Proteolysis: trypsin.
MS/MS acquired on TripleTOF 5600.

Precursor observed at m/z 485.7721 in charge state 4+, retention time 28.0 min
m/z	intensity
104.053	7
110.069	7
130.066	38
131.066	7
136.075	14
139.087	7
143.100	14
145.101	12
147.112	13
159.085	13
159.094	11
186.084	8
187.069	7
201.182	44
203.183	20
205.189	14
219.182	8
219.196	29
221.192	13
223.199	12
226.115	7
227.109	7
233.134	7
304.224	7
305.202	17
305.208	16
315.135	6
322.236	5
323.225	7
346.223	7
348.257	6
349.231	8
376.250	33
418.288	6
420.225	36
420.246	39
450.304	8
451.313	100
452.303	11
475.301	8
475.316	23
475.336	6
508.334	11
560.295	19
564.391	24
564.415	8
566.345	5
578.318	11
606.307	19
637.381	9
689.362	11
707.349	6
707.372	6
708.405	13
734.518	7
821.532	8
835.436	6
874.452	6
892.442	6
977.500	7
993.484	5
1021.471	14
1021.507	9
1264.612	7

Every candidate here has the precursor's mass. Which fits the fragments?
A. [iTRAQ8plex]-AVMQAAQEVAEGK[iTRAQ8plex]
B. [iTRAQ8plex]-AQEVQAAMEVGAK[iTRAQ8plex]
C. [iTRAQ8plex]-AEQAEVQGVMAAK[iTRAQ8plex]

Option A: [iTRAQ8plex]-AVMQAAQEVAEGK[iTRAQ8plex]. How many b and y ions does each candidate match? 6 for A, 2 for B and 2 for C.

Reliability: 0.99
Fragment ions: y1 = 451.313, y2 = 508.334, y3 = 637.381, y4 = 708.405, b1 = 376.250, b2 = 475.316, a1 = 348.257, M immonium = 104.053, tag ion = 305.208